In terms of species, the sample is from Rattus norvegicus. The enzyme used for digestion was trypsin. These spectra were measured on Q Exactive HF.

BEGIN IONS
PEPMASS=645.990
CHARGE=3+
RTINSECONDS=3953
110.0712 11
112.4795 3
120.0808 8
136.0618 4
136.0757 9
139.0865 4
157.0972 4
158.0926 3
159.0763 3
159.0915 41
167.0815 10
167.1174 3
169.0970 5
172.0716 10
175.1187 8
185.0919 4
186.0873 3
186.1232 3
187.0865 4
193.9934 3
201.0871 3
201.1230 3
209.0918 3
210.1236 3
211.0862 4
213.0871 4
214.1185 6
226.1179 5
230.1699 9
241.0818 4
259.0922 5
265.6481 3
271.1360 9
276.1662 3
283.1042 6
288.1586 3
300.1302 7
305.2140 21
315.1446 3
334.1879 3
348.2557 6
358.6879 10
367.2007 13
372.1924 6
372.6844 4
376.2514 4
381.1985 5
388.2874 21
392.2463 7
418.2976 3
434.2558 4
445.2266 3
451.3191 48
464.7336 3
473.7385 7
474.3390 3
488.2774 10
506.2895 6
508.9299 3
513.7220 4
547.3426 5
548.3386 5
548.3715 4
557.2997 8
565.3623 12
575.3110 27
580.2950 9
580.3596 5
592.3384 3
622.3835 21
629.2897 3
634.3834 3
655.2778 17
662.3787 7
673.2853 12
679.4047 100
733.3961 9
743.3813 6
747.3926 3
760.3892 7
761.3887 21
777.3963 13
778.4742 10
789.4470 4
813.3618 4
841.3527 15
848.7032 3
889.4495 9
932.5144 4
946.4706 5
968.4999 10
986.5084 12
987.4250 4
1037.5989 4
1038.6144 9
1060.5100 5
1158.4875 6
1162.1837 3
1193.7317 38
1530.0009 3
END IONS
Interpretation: (+304.21)-SNS(+79.97)WQGNVGGNK(+304.21)
Assignment confidence: 70%
Lower-ranked matches: (+304.21)-S(+79.97)NSWQGNVGGNK(+304.21), probability 25%
The doubt is over which residue is modified.
Precursor neutral mass: 1934.948 Da
Interpreted peaks under the best match: internal VG at 157.10, internal QG-CO at 158.09, immonium W at 159.09, internal GN at 172.07, internal QG at 186.09, internal NV-CO at 186.12, internal NV at 214.12, internal QGN at 300.13, tag ion at 305.21, internal WQ at 315.14, b1+ at 392.25, y1+ at 451.32, b2-H2O+ at 488.28, b2+ at 506.29, y2-NH3+ at 548.34, y2+ at 565.36, b3-H3PO4+ at 575.31, y3+ at 622.38, b3-H2O+ at 655.28, y4-NH3+ at 662.38, b3+ at 673.29, y4+ at 679.40, b4-H3PO4+ at 761.39, y5+ at 778.47, b4-H2O+ at 841.35, b5-H3PO4+ at 889.45, y7-NH3+ at 932.51, b6-H3PO4+ at 946.47, b5+ at 987.43, b7-H3PO4+ at 1060.51, b7+ at 1158.49